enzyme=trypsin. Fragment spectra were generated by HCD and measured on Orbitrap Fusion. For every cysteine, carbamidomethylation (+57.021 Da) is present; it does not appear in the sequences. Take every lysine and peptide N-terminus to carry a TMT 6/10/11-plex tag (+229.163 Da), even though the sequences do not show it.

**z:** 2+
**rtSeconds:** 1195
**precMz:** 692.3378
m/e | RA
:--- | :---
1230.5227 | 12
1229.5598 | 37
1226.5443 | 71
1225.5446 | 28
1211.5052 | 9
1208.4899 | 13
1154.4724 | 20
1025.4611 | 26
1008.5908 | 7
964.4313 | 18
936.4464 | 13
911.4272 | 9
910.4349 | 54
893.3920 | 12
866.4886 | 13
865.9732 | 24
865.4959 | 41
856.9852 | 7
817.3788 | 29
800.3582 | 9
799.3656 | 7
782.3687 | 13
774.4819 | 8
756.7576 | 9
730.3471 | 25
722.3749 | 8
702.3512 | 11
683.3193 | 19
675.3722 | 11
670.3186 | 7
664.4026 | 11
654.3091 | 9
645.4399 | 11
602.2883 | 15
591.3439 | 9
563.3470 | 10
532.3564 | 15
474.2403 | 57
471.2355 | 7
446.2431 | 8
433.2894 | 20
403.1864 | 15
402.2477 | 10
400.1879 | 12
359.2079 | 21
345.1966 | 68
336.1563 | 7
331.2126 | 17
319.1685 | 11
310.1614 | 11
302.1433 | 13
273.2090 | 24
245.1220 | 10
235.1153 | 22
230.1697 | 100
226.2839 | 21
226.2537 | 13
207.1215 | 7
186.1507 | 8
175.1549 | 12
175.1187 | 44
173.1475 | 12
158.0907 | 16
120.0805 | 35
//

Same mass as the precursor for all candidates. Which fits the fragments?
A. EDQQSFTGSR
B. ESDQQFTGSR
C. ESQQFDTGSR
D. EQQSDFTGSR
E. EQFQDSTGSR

Answer: A

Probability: 0.99
Assignments:
120.08	imm(F)
158.09	y1-NH3
175.12	y1
230.17	cleaved tag
245.12	y2-NH3
302.14	y3-NH3
319.17	y3
331.21	a1
359.21	b1
403.19	y4-NH3
446.24	a2
474.24	b2
602.29	b3
654.31	y6
683.32	prec-H2O^2
702.35	a4
730.35	b4
782.37	y7
799.37	b5-H2O
800.36	b5-NH3
817.38	b5
893.39	y8-NH3
910.43	y8
936.45	a6
964.43	b6
1025.46	y9